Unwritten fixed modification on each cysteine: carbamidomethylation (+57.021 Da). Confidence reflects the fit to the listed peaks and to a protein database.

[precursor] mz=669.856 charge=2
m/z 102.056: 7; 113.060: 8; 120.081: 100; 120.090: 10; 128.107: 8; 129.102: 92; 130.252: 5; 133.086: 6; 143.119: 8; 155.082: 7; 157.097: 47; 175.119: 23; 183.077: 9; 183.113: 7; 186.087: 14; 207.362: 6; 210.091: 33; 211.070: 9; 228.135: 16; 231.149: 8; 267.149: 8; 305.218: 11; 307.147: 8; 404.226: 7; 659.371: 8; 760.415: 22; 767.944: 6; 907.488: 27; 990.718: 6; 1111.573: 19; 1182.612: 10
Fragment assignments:
175.119: y1
659.371: y5
760.415: y6
907.488: y7
1111.573: y9
1182.612: y10
157.097: b2
228.135: b3
129.102: a2
102.056: immonium E
120.081: immonium F
Peptide call: GVAGFFTEELLR
Probability correct: 99%
Modified residues: none | Chemical formula: C62H95N15O18 | Matched intensity: 67% | Backbone bonds with an ion: 6 of 11 | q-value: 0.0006 | Protein: Guanine deaminase (guaD, Q0KCW6) | Neutral mass: 1337.697 Da | Residues the ladder does not order: G1-V2, G4-F5, E8-L11

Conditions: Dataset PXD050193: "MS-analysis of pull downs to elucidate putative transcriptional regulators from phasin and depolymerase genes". The sample was taken from Cupriavidus necator H16. Biotinylated promoter DNA on streptavidin magnetic beads pulled down proteins from French-press lysates. Eluates were separated by SDS-PAGE, then in-gel reduced, alkylated and trypsin-digested, and desalted on C18 StageTips. Analysis used a 50 cm C18 nanoLC column on a Q Exactive HF, DDA top10 HCD. Recorded for this sample: strain: Re2058/pCB113 (derived from H16); material: promoter pull-down eluate from crude protein extract; medium: mineral salts medium with canola oil and urea; treatment: promoter DNA pull-down. The peptides result from digestion with trypsin. The instrument in this experiment was Q Exactive HF. These are deconvoluted peaks, so an ion of higher charge, the precursor included, can appear at its 1+ m/z.